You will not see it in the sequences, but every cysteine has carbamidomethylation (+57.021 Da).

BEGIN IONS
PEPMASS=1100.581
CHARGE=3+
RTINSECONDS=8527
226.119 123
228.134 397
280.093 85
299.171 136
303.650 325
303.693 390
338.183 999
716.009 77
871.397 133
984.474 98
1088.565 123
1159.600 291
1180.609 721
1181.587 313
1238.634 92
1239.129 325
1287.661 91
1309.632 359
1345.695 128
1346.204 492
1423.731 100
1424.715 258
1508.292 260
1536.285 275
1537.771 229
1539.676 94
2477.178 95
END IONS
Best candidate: NIGPAGVTIVIVREDLLN(deam)DEPVLSSMLDYR
Match probability: 0.65
Competing matches: NIGPAGVTIVIVREDLLNDEPVLSSMLDYR isolated at M+1 0.10
A deamidated peptide is hard to tell from a heavier isotope of the unmodified one.
Neutral mass: 3298.721 Da
Matched peaks for the first candidate: 338.183 (y2), 1180.609 (y10), 1346.204 (y23(2+)), 228.134 (b2), 1309.632 (y11), 1239.129 (y21(2+)), 1508.292 (y27(2+)), 871.397 (y7), 226.119 (int. GPA), 984.474 (y8), 1539.676 (y13)

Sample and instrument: The analysed material came from Streptococcus mutans serotype C. Sample conditions: material: cytoplasmic membrane; medium: Terleckyj defined medium; genotype: wild type. Protease: trypsin. Recorded on Q Exactive HF.